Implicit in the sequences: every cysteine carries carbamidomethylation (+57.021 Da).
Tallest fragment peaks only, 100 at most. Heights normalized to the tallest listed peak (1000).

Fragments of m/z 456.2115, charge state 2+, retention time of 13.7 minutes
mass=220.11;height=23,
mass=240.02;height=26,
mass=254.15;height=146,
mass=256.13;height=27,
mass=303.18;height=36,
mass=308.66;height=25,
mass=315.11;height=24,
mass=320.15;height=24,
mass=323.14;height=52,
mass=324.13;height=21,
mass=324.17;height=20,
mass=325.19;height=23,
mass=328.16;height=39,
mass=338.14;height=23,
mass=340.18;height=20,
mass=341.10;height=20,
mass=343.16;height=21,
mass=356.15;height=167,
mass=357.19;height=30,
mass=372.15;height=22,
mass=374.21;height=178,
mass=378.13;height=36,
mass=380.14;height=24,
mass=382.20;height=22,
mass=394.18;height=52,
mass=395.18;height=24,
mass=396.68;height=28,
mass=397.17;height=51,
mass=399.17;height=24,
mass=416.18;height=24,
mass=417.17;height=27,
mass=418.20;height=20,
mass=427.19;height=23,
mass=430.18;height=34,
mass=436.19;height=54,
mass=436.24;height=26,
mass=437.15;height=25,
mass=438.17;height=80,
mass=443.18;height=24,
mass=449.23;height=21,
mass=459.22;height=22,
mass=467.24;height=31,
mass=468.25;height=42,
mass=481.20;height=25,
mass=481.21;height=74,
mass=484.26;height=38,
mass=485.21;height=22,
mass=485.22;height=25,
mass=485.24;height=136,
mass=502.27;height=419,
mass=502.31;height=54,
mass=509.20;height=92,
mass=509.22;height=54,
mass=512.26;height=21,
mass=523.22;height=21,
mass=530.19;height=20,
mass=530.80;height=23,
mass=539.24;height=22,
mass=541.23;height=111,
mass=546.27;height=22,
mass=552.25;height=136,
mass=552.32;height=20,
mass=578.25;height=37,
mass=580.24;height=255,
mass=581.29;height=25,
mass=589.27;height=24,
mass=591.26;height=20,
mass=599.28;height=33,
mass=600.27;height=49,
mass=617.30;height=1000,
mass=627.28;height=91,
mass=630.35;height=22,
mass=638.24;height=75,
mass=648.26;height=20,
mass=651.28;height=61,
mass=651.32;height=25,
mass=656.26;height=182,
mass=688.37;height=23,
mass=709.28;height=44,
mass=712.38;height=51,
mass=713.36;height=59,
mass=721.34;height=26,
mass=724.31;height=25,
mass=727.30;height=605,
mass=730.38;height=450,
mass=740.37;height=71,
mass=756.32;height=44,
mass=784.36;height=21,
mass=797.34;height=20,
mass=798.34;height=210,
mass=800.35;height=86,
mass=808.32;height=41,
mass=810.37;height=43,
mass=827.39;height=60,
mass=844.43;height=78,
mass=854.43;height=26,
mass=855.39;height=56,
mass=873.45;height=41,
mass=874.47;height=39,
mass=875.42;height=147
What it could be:
* LAADGGAHAE, probability 99%
PTMs: none
Calculated monoisotopic mass: 910.4145 Da
Mass error: -6.6 ppm
Matched intensity: 20%
Backbone bonds with an ion: 6 of 9
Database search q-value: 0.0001
Observed mass: 910.408 Da
Labelled peaks: y3 = 356.15, y4 = 427.19, y6 = 541.23, y7 = 656.26, y8 = 727.30, y9 = 798.34, y3-H2O = 338.14, y6-H2O = 523.22, y8-H2O = 709.28, int(GGAH) = 323.14

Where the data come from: The analysed material came from Caulobacter vibrioides NA1000. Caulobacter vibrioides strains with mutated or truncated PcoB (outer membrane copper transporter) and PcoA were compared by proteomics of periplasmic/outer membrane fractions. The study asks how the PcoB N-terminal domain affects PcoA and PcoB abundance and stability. Experimental condition: strain: NA1000; medium: PYE. The protease used was trypsin. The data come from timsTOF Pro.